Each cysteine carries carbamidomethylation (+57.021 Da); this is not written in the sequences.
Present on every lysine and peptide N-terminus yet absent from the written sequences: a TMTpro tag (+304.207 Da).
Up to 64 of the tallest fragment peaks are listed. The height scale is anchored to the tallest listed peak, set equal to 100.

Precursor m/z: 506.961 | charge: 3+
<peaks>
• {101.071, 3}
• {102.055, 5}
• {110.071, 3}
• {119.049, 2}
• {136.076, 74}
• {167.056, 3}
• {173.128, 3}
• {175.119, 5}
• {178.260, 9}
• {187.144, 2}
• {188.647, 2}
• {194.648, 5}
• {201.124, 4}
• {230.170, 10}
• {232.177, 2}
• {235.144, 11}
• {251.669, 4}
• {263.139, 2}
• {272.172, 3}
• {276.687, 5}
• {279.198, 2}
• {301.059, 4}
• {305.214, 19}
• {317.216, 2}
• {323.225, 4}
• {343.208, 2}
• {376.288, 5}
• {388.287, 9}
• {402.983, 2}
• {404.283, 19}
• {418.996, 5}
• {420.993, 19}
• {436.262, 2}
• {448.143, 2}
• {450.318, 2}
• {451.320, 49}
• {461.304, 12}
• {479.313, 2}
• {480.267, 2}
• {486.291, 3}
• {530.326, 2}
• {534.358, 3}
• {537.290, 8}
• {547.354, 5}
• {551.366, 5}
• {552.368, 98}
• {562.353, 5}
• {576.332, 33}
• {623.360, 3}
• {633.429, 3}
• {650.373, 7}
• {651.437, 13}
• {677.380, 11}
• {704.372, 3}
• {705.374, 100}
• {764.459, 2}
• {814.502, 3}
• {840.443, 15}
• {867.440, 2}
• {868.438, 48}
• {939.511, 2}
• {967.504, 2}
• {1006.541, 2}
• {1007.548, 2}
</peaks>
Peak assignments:
- imm. E, 102.055
- imm. Y, 136.076
- internal-VT-28, 173.128
- internal-VT, 201.124
- internal-YV-28, 235.144
- internal-YV, 263.139
- y2(2+), 276.687
- cleaved tag, 305.214
- y3-18(2+), 317.216
- a1, 376.288
- b1, 404.283
- y1, 451.320
- b2, 461.304
- y2-18, 534.358
- y2, 552.368
- b3, 576.332
- y3-18, 633.429
- y3, 651.437
- a4, 677.380
- b4, 705.374
- y4, 814.502
- a5, 840.443
- b5, 868.438
- a6, 939.511
- b6, 967.504
Candidate peptides:
#1 VGN[+0.9840]EYVTK (prob. 99%)
Mods: deamidation on N3
Chemical formula: C56[13C]14H113N11[15N]4O21
Explained intensity: 77%
Bonds covered: 7 of 7
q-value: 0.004
Observed mass: 1517.861 Da
Stretches of unproven order: none

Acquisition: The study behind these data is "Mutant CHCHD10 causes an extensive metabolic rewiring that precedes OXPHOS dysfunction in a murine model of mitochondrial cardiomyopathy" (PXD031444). Sample species: Mus musculus. Sample details: material: heart. The proteins were cleaved with trypsin. The spectra come from Orbitrap Fusion Lumos, and fragmentation was by HCD.